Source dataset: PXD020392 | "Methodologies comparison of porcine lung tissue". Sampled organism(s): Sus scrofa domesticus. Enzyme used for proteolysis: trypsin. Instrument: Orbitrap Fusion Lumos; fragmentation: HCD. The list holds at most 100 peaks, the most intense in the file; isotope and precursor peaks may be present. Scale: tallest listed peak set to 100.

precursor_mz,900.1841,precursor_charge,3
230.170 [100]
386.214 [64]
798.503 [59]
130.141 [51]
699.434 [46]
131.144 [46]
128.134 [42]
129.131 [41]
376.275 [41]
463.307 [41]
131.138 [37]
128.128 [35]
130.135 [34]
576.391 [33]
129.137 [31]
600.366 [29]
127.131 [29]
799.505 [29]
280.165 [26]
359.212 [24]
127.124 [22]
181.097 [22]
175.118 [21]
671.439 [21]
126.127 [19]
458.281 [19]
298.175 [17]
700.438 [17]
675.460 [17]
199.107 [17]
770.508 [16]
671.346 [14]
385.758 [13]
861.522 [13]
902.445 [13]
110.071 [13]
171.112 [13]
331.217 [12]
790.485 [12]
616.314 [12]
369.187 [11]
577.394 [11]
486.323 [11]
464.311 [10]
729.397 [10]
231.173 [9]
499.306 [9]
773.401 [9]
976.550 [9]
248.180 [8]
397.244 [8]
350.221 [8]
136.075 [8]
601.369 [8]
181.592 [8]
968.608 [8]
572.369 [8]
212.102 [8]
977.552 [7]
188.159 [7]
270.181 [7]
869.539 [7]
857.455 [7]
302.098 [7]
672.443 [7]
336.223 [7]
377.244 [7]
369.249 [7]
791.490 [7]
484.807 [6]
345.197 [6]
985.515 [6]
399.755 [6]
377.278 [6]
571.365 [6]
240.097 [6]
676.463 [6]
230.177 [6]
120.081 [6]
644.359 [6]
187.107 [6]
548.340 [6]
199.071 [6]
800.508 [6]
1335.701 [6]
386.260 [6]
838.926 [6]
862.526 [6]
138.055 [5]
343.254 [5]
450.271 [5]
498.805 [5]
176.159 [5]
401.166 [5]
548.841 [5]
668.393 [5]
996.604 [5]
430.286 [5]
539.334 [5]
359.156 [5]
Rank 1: K(+229.16)QNVVPTVVAVGSDVDADVLSK(+229.16)
Probability correct: 0.98
Close rivals: -
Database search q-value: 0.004
Measured neutral mass: 2697.530 Da
Ions assigned:
  230.170 cleaved tag
  798.503 b_5
  130.141 reporter ion
  699.434 b_4
  131.144 reporter ion
  128.134 reporter ion
  129.131 reporter ion
  376.275 y_1
  463.307 y_2
  131.138 reporter ion
  128.128 reporter ion
  130.135 reporter ion
  576.391 y_3
  129.137 reporter ion
  600.366 b_3
  127.131 reporter ion
  799.505 b_5 isotope
  280.165 internal VPT-H2O
  127.124 reporter ion
  671.439 a_4
  126.127 reporter ion
  298.175 internal VPT
  700.438 b_4 isotope
  675.460 y_4
  770.508 a_5
  861.522 y_6
  790.485 y_5
  577.394 y_3 isotope
  486.323 b_2
  464.311 y_2 isotope
  231.173 cleaved tag isotope
  976.550 y_7
  397.244 internal VVPT
  350.221 b_4^2+
  601.369 b_3 isotope
  968.608 a_7
  572.369 a_3
  977.552 y_7 isotope
  270.181 internal VVA
  302.098 internal DAD
  672.443 a_4 isotope
  369.249 internal VVAV
  791.490 y_5 isotope
  399.755 b_5^2+
  377.278 y_1 isotope
  676.463 y_4 isotope
  548.340 b_8^2+
  800.508 b_5 2nd isotope
  862.526 y_6 isotope
  498.805 b_7^2+
  401.166 internal DVDA
  548.841 b_8^2+ isotope
  996.604 b_7
  539.334 b_8-H2O^2+
  359.156 internal VGSD